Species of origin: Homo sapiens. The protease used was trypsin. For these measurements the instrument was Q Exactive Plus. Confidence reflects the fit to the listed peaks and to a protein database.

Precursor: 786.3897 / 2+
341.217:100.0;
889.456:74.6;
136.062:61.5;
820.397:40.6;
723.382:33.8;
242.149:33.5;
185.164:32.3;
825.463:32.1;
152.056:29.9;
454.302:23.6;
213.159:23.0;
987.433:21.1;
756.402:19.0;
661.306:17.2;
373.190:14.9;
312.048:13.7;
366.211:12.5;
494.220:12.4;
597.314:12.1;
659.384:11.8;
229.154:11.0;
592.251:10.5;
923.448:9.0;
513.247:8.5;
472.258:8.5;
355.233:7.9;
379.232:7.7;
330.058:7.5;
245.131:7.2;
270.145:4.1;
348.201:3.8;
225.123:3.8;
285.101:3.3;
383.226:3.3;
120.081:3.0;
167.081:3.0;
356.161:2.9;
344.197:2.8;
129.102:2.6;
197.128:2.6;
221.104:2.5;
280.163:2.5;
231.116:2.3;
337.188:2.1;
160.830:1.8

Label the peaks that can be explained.
y(2) 229.15
y(3) 366.21
y(4) 513.25
y(6) 723.38
y(8) 987.43
y(8)^2 494.22
b(2) 213.16
b(3) 341.22
b(4) 454.30
y(3)-H2O 348.20
y(6)-CH4SO 659.38
y(8)-H3PO4 889.46
a(2) 185.16
internal IQ 242.15
internal LM 245.13
internal M(ox)H 285.10
internal IQL 355.23
internal QLM 373.19

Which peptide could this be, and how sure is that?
{"VIQLMPS(ph)PIM(ox)HPL": "99%"}

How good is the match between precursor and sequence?
The theoretical value, m/z 786.3899, yields a relative error of -0.3 ppm.

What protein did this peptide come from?
Transcription factor ETV6 (ETV6, P41212), residues 265 to 277.

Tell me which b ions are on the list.
b2, b3 and b4.

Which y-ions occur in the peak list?
y2, y3, y4, y6 and y8.